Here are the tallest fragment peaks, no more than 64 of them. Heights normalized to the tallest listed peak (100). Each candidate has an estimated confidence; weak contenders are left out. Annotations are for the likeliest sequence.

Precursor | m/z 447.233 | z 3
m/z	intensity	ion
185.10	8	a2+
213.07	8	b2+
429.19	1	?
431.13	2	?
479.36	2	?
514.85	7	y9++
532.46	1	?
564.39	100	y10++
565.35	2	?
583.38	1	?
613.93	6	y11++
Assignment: LVVAAM[Oxidation]HWDGPK (prob. 0.90)
Modified residues: oxidation on M6; Bonds covered: 3 of 11; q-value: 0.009; Protein match: Galactofuranosyltransferase GlfT2 (glfT2, O53585); Location: 418-429; Organism: Mycobacterium tuberculosis; Observed mass: 1338.677 Da

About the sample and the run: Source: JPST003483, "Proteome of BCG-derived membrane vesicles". Sampled organism(s): Mycobacterium tuberculosis variant bovis BCG. Sample conditions: strain: BCG; material: membrane vesicles; extract: SDS-PAGE in-gel tryptic digest. The protease here was trypsin. The mass spectrometer was LTQ Orbitrap Velos Pro. Fragment tolerance: 0.5 m/z.